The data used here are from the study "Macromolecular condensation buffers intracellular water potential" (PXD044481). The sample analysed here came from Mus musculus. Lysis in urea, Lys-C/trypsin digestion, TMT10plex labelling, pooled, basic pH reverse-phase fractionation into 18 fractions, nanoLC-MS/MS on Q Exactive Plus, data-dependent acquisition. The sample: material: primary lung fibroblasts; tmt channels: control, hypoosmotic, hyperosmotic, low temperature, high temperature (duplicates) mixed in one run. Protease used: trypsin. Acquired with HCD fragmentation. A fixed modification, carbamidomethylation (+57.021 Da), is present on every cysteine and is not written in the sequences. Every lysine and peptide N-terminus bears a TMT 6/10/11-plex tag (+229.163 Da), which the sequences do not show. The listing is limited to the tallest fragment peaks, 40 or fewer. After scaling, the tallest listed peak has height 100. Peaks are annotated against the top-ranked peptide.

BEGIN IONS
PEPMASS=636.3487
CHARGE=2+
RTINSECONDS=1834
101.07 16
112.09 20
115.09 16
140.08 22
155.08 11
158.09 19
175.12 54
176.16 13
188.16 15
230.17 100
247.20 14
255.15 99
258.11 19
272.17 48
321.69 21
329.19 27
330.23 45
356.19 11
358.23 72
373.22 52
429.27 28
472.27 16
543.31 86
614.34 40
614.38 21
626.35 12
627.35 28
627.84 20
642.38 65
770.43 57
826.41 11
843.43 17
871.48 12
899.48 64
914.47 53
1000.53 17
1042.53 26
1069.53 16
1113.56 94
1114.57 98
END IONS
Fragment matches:
Q immonium: 101.07
R-NH3 immonium: 112.09
y1-NH3: 158.09
y1: 175.12
intact tag: 230.17
y2-NH3: 255.15
QE internal: 258.11
y2: 272.17
a1: 330.23
y3-NH3: 356.19
b1: 358.23
y3: 373.22
b2: 429.27
b3: 543.31
a4: 614.38
prec-H2O++: 627.35
prec-NH3++: 627.84
b4: 642.38
b5: 770.43
y7-NH3: 826.41
y7: 843.43
a6: 871.48
b6: 899.48
y8: 914.47
b7: 1000.53
Leading candidate: QANVQETPR
Confidence in the match: 99%
Chemical formula: C50[13C]4H91N16[15N]O18
Calculated mass: 1270.6833 Da
Explained intensity: 70%
Backbone bonds with an ion: 8 of 8
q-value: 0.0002
Protein match: Acid sphingomyelinase-like phosphodiesterase 3b (Smpdl3b, P58242)
Residues: 346-354
Protein's organism: Mus musculus
Stretches of unproven order: none